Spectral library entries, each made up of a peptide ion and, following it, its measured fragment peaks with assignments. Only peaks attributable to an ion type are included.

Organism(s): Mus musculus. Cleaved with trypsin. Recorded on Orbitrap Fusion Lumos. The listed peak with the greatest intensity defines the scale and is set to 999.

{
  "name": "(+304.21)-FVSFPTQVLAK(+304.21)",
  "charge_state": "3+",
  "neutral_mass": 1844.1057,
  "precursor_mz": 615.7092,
  "mz_array": [120.0805, 181.0968, 199.1073, 305.2140, 309.1554, 327.1656, 451.3193, 452.2823, 522.3561, 551.3511, 620.3717, 635.4401, 638.3825, 734.5084, 757.4554, 767.4392, 785.4503, 965.5389],
  "intensity_array": [328, 85, 69, 183, 110, 167, 976, 179, 506, 197, 275, 356, 380, 102, 269, 254, 999, 83],
  "ion": ["imm F", "internal PT-H2O", "internal PT", "whole tag", "internal PTQ-H2O", "internal PTQ", "y1", "b1", "y2", "b2", "b3-H2O", "y3", "b3", "y4", "a4", "b4-H2O", "b4", "b6-H2O"]
}
Confidence: very strong, 99%

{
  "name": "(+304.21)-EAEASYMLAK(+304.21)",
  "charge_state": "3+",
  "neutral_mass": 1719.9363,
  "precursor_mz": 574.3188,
  "mz_array": [136.0754, 305.2140, 434.2564, 451.3194, 505.2936, 522.3564, 634.3358, 635.4404, 705.3730, 774.3940, 792.4044, 927.4728, 937.4561, 955.4670],
  "intensity_array": [901, 381, 239, 999, 297, 722, 456, 295, 358, 841, 709, 155, 224, 263],
  "ion": ["imm Y", "whole tag", "b1", "y1", "b2", "y2", "b3", "y3", "b4", "b5-H2O", "b5", "a6", "b6-H2O", "b6"]
}
Confidence: very strong, 99%